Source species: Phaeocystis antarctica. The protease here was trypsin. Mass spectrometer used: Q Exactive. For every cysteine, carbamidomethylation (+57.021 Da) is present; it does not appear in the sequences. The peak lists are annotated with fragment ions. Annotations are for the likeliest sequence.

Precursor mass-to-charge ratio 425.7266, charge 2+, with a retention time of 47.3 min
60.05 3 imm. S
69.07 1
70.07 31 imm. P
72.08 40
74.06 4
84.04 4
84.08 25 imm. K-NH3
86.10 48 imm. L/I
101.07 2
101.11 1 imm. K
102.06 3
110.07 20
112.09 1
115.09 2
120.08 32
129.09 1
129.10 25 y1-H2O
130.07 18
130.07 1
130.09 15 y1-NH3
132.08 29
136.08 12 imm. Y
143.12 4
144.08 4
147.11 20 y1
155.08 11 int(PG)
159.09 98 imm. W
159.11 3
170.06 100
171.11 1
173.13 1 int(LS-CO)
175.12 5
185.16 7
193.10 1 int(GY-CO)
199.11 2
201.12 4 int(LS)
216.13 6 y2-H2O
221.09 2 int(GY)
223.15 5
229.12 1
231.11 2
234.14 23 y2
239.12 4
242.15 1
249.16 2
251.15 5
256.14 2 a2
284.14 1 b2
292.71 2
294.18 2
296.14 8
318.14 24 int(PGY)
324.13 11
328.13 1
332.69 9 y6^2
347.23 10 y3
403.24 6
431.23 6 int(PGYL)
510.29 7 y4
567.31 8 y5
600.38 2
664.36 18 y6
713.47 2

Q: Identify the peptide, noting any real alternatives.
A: WPGYLSK
P(correct): 0.99
Alternative assignments: none

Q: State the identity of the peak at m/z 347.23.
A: For m/z 347.23, the assignment is y3: the last 3 residues (LSK), charge 1+.

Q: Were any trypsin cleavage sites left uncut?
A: No site was missed.

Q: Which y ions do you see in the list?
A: y1, y2, y3, y4, y5 and y6.

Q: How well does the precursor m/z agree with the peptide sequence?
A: The theoretical value, m/z 425.7265, yields a relative error of +0.2 ppm.